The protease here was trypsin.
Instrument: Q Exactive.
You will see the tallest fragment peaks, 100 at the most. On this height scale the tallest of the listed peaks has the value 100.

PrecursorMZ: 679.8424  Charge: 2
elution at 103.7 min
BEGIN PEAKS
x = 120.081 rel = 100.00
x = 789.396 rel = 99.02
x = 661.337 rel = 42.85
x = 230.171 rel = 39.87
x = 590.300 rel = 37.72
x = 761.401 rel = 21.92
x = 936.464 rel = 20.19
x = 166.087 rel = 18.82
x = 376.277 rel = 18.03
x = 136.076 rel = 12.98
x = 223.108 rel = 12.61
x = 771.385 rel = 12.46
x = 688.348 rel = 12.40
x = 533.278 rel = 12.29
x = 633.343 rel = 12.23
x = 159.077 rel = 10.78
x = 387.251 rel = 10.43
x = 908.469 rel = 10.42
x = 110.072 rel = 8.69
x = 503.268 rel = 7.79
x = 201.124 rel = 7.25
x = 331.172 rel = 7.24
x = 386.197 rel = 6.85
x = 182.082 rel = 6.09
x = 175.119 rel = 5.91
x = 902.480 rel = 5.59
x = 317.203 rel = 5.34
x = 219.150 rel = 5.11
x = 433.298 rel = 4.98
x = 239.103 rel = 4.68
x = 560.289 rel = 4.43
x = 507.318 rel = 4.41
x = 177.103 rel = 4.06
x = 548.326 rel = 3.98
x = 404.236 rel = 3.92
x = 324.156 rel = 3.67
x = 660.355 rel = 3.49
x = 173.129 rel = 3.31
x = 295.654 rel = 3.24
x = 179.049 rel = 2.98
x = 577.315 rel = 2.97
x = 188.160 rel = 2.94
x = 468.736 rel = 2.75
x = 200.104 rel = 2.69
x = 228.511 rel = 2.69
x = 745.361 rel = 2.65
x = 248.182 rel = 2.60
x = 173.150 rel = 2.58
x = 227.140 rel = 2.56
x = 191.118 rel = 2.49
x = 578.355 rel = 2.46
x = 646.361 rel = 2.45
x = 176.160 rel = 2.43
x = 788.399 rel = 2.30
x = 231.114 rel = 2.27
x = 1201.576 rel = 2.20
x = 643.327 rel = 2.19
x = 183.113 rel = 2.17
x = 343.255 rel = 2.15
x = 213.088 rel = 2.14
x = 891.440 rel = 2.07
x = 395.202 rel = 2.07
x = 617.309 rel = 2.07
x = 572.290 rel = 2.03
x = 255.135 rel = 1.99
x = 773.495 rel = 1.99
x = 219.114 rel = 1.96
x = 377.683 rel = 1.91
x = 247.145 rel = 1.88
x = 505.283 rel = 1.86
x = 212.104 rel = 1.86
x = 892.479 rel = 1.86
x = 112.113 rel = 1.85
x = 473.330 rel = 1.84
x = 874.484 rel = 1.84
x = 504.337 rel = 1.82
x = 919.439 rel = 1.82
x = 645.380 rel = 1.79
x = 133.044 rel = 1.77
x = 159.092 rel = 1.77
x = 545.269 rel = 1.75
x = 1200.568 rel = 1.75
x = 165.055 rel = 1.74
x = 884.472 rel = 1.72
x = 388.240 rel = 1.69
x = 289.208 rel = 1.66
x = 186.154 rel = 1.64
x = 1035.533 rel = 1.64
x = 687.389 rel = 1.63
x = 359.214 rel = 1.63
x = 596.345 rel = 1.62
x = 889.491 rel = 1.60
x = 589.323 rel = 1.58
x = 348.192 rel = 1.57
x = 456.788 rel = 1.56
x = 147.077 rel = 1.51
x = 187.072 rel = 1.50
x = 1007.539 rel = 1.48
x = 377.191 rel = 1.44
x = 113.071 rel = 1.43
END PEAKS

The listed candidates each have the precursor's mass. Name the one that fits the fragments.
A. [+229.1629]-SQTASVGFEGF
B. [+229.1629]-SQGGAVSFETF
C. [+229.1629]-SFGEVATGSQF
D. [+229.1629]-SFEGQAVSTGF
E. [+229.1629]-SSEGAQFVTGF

It is E, [+229.1629]-SSEGAQFVTGF. Matched fragment ions of the b and y series: 4 for A, 2 for B, 2 for C, 5 for D and 11 for E.

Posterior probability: 99%
Interpreted peaks: 120.081: imm F | 789.396: b6+ | 661.337: b5+ | 230.171: whole tag | 590.300: b4+ | 761.401: a6+ | 936.464: b7+ | 166.087: y1+ | 223.108: y2+ | 771.385: b6-H2O+ | 533.278: b3+ | 633.343: a5+ | 159.077: int. TG | 908.469: a7+ | 201.124: int. VT | 317.203: b1+ | 219.150: int. FV-CO | 404.236: b2+ | 324.156: y3+ | 173.129: int. VT-CO | 200.104: int. AQ | 643.327: b5-H2O+ | 183.113: int. VT-H2O | 572.290: b4-H2O+ | 247.145: int. FV | 505.283: a3+ | 919.439: b7-NH3+ | 289.208: a1+ | 1035.533: b8+ | 348.192: int. FVT | 187.072: int. EG | 1007.539: a8+